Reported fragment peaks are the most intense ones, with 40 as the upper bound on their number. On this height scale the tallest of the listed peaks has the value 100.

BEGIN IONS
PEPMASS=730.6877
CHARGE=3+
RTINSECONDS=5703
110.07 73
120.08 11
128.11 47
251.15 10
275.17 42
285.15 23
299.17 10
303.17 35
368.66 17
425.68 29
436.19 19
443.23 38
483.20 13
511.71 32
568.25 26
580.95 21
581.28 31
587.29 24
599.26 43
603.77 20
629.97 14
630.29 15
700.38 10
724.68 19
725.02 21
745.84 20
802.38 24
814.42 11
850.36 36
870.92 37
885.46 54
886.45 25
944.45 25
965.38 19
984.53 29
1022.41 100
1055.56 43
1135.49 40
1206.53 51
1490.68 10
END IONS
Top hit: (ac)-IFFHLNAVALGDGGHYTC(cam)R
P(correct): 0.99
Mods: acetylation on the N-terminus and carbamidomethylation on C18
Calculated monoisotopic mass: 2189.0476 Da
Protein match: Alpha-1B-glycoprotein (A1BG, P04217)
Position in protein: 262-280
Order taken from the database: I1-F2, T17-R19
Peak identities: immonium H 110.07, immonium F 120.08, a1+ 128.11, internal HL 251.15, a2+ 275.17, b4-H2O++ 285.15, internal LNA 299.17, b2+ 303.17, y5++ 368.66, y7++ 425.68, y3+ 436.19, b7++ 443.23, y8++ 483.20, y9++ 511.71, y10++ 568.25, y16+++ 580.95, y16+++ isotope 581.28, b4+ 587.29, y4+ 599.26, y11++ 603.77, b5+ 700.38, parent-H2O+++ 724.68, parent-NH3+++ 725.02, y14++ 745.84, y15++ 802.38, b6+ 814.42, y7+ 850.36, y16++ 870.92, b7+ 885.46, y17++ 944.45, y8+ 965.38, b8+ 984.53, y9+ 1022.41, b9+ 1055.56, y10+ 1135.49, y11+ 1206.53, y14+ 1490.68

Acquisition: The analysed material came from Homo sapiens. Digestion protease: trypsin. The fragmentation method was HCD.